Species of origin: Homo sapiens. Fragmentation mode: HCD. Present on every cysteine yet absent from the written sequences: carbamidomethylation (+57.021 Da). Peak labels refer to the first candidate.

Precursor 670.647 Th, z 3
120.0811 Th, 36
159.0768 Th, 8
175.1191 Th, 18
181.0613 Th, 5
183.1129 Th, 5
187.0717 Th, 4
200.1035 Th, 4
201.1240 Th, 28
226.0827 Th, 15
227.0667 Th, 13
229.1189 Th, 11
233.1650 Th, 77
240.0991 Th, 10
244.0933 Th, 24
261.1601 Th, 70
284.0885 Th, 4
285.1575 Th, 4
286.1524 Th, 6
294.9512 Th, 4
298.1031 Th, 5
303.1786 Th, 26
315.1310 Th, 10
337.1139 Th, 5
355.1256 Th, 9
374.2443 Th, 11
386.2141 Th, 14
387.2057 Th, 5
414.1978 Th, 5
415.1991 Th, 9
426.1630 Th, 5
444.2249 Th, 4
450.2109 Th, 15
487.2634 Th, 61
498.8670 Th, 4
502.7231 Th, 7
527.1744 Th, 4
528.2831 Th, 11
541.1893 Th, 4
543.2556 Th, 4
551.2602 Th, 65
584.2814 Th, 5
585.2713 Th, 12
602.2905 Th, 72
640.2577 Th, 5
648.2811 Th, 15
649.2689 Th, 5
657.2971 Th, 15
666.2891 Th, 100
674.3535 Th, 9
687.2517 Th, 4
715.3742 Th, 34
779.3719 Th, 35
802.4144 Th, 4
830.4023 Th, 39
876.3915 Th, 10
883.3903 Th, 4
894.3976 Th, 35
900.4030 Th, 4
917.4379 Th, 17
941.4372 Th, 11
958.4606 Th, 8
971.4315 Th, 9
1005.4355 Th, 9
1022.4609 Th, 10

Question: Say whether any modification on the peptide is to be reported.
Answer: Yes: oxidation on M15.

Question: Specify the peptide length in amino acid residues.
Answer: Residue count: 17.

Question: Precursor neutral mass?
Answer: 2008.919 Da, i.e. (m/z − 1.00728) × 3.

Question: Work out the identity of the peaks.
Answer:
| m/z | ion |
|---|---|
| 175.1191 | y1 |
| 303.1786 | y2 |
| 450.2109 | y3 |
| 551.2602 | y4 |
| 666.2891 | y5 |
| 779.3719 | y6 |
| 894.3976 | y7 |
| 1022.4609 | y8 |
| 261.1601 | b2 |
| 374.2443 | b3 |
| 674.3535 | b6 |
| 802.4144 | b7 |
| 917.4379 | b8 |
| 286.1524 | y2-NH3 |
| 386.2141 | y3-CH4SO |
| 487.2634 | y4-CH4SO |
| 602.2905 | y5-CH4SO |
| 648.2811 | y5-H2O |
| 649.2689 | y5-NH3 |
| 715.3742 | y6-CH4SO |
| 830.4023 | y7-CH4SO |
| 876.3915 | y7-H2O |
| 958.4606 | y8-CH4SO |
| 1005.4355 | y8-NH3 |
| 502.7231 | y8-H2O++ |
| 528.2831 | b5-NH3 |
| 900.4030 | b8-NH3 |
| 233.1650 | a2 |
| 159.0768 | int. DA-CO |
| 187.0717 | int. DA |
| 200.1035 | int. AQ |
| 201.1240 | int. DL-CO |
| 226.0827 | int. NE-H2O |
| 229.1189 | int. DL |
| 244.0933 | int. NE |
| 285.1575 | int. LGN |
| 315.1310 | int. QDA |
| 414.1978 | int. LGNE |
| 120.0811 | immonium F |

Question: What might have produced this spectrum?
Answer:
1) LFLGNEQDAQDLDTM(+15.99)QR	almost certain